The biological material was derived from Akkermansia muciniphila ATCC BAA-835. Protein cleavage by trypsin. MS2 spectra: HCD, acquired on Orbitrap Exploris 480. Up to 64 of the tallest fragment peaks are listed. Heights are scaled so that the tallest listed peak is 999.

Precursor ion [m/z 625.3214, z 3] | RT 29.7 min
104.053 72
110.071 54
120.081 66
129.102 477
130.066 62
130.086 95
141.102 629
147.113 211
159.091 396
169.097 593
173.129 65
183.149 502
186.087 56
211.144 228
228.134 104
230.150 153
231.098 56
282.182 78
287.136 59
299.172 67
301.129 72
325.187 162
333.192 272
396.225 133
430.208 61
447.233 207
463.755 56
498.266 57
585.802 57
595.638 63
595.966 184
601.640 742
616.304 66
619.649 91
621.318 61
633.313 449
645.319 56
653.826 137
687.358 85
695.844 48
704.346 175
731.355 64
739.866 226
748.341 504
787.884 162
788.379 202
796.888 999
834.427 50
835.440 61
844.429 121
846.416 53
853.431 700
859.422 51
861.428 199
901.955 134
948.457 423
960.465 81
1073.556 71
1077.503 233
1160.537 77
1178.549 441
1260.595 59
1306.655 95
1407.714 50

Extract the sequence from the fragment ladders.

Neutral precursor mass: 1872.942 Da, from m/z 625.3214 at charge 3+.

For the y series, read from the C-terminus and start from water plus a proton (19.018):
y1 147.113: +128.095 = K
y2 333.192: +186.079 = W
y3 447.233: +114.041 = N
y4 633.313: +186.080 = W
y5 748.341: +115.028 = D
y6 861.428: +113.087 = L/I
y7 948.457: +87.029 = S
y8 1077.503: +129.046 = E
y9 1178.549: +101.046 = T
y10 1306.655: +128.106 = K
The gap from the last y ion to the whole peptide (MH+) is 567.29, which corresponds to an unresolved gap

b ladder (N-terminus first), start = proton (1.007):
b2 169.097: +168.090 = a mass that would fit A + P
b3 282.182: +113.085 = L/I
b4 396.225: +114.043 = N

From b 396.225, y 1306.655 and the neutral mass: 172.08 = a mass that would fit A + T

Together the steps give {168.090}LN{172.08}KTESLDWNWK, with each open stretch written as its mass. Read L as L or I.

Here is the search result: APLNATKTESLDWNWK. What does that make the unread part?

AP weighs 168.090, for the gap of 168.090.
AT weighs 172.085, for the gap of 172.08.
The peptide's calculated mass is 1872.937 Da.

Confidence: confident
Peak assignments:
129.102 → y1-H2O+
130.086 → y1-NH3+
141.102 → a2+
147.113 → y1+
159.091 → W immonium
169.097 → b2+
183.149 → int(PL-CO)
186.087 → int(NA)
211.144 → int(PL)
228.134 → int(LN)
230.150 → int(TK)
231.098 → int(TE)
282.182 → b3+
287.136 → int(NAT)
299.172 → int(LNA)
301.129 → int(WN)
325.187 → int(PLN)
333.192 → y2+
396.225 → b4+
430.208 → y3-NH3+
447.233 → y3+
463.755 → b9++
498.266 → b10-H2O++
601.640 → y15+++
619.649 → prec-NH3+++
621.318 → b12++
633.313 → y4+
645.319 → y10-NH3++
653.826 → y10++
695.844 → y11-NH3++
704.346 → y11++
731.355 → y12-NH3++
739.866 → y12++
748.341 → y5+
787.884 → y13-H2O++
788.379 → y13-NH3++
796.888 → y13++
844.429 → y14-H2O++
853.431 → y14++
861.428 → y6+
901.955 → y15++
948.457 → y7+
1077.503 → y8+
1160.537 → y9-H2O+
1178.549 → y9+
1306.655 → y10+